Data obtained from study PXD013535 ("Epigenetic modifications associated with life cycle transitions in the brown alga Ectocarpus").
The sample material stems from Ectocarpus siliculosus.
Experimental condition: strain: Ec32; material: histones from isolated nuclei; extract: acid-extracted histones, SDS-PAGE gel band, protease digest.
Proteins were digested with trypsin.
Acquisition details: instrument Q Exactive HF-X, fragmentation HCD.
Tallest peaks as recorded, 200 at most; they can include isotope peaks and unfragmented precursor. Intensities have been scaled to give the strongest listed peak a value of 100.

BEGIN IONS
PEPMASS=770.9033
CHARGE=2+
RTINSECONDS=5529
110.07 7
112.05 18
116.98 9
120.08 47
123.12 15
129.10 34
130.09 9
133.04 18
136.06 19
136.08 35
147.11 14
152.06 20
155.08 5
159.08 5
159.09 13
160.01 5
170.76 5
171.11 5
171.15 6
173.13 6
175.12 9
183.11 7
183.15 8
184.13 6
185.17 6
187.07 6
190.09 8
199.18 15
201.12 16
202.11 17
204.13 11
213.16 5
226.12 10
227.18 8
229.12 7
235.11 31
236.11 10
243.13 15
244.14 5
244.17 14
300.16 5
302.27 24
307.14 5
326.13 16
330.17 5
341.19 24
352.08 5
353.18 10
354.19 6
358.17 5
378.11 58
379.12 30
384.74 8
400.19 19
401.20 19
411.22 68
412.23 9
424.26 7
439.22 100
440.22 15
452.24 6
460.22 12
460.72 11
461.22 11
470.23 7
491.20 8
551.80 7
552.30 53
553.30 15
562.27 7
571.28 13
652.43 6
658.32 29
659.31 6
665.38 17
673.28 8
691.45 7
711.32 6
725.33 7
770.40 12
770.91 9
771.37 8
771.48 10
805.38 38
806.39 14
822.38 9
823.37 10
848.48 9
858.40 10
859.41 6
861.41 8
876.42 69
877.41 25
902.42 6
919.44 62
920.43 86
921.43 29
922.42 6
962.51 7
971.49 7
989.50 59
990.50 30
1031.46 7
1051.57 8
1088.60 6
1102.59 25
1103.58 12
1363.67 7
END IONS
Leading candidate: [-17.0265]-QVDILLAFSTEHGK - 0.99
Mods: cyclisation to pyroglutamate on the N-terminus | Chemical formula: C70H109N17O22 | Matched intensity: 43% | Bonds covered: 11 of 13 | Protein match: Small ribosomal subunit protein bS18c (rps18, D1J7B6) | Location: 56-69 | Precursor neutral mass: 1539.792 Da | Residues the ladder does not order: Q1-D3
Fragment assignments: 110.07 imm. H, 120.08 imm. F, 129.10 y1-H2O+, 130.09 y1-NH3+, 147.11 y1+, 183.11 a2+, 204.13 y2+, 326.13 b3+, 341.19 y3+, 411.22 a4+, 412.23 a4+ isotope, 439.22 b4+, 440.22 b4+ isotope, 470.23 y4+, 551.80 y10++, 552.30 b5+, 553.30 b5+ isotope, 571.28 y5+, 658.32 y6+, 665.38 b6+, 770.91 precursor++, 805.38 y7+, 806.39 y7+ isotope, 858.40 y8-H2O+, 876.42 y8+, 971.49 y9-H2O+, 989.50 y9+, 990.50 y9+ isotope, 1102.59 y10+